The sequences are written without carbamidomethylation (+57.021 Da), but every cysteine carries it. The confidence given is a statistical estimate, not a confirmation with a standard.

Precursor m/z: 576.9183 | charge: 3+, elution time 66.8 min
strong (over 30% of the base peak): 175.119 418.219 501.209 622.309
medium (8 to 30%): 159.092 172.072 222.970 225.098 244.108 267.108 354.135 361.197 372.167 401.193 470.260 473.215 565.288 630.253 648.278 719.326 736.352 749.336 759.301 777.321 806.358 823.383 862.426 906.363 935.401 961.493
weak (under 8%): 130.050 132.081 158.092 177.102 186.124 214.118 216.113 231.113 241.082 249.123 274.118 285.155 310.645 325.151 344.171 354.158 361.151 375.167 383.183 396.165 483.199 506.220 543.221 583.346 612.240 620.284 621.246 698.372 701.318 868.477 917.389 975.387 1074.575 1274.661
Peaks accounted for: {"175.119": "y1", "361.197": "y2", "418.219": "y3", "565.288": "y4", "622.309": "y5", "736.352": "y6", "823.383": "y7", "372.167": "b3", "501.209": "b4", "648.278": "b5", "777.321": "b6", "906.363": "b7", "158.092": "y1-17", "401.193": "y3-17", "719.326": "y6-17", "806.358": "y7-17", "935.401": "y8-17", "354.158": "b3-18", "483.199": "b4-18", "975.387": "b8-18", "344.171": "a3", "473.215": "a4", "620.284": "a5", "172.072": "int NG", "216.113": "int GW-28", "225.098": "int SH", "244.108": "int GW", "267.108": "int HE", "543.221": "int HEFE", "159.092": "Imm-W"}
Peptide call: FSHEFEESNGFGWR
Certainty: almost certain
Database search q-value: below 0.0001; Source protein: Glutathione reductase (KK1_029054, A0A151S302); Protein positions: 129-142; Species: Cajanus cajan; Neutral mass: 1727.733 Da

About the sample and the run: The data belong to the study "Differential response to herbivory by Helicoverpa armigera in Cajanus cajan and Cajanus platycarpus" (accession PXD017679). Biological source: Cajanus cajan. Conditions of this sample: material: leaf. Digestion was done with trypsin. Run on Q Exactive HF.